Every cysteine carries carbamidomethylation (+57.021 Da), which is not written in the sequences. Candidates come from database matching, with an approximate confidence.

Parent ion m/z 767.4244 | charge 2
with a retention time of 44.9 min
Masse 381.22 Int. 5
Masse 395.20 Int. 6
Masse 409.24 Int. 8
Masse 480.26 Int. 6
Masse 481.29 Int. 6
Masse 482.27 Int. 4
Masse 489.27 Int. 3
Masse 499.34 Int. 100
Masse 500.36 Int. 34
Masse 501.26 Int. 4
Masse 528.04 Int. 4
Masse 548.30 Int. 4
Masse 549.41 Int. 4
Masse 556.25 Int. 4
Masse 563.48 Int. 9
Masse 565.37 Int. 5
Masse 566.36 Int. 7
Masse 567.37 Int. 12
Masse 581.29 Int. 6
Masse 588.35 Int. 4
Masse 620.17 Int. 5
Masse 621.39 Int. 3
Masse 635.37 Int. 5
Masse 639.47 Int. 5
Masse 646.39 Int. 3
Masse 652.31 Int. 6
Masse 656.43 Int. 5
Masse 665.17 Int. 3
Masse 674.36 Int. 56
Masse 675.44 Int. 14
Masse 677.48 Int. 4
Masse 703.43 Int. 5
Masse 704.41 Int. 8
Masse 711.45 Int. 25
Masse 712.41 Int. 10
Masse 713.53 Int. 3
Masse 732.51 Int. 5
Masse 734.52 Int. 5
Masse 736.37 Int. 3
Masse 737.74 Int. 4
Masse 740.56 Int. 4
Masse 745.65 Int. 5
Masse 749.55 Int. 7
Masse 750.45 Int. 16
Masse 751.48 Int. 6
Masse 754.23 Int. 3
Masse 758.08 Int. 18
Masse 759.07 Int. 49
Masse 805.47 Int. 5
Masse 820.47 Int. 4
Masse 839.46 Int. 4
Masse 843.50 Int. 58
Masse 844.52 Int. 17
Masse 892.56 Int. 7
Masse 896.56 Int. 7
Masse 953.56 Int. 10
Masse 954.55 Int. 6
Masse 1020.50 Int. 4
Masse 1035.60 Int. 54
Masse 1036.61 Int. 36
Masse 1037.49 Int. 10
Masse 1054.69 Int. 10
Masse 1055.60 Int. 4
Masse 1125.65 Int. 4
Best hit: [Gln->pyro-Glu]-QLALATGGKPDPAGVR, 99%
Explained intensity: 47%
Bonds covered: 7 of 15
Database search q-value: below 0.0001
Ions assigned: 381.22 a4, 409.24 b4, 480.26 b5, 499.34 y5, 500.36 y5 isotope, 563.48 y12++ or b6-H2O, 581.29 b6, 677.48 b8-H2O, 711.45 y7, 712.41 y7 isotope, 805.47 b9-H2O, 839.46 y8, 892.56 a10, 896.56 y9, 953.56 y10, 954.55 y10 isotope, 1035.60 b11, 1036.61 b11 isotope, 1054.69 y11, 1055.60 y11 isotope, 1125.65 y12

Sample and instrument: Species: Cutibacterium granulosum DSM 20700. Cleaved with trypsin. Instrument: Orbitrap Fusion Lumos; fragmentation: CID. Fragment m/z values are accurate only to about 0.5.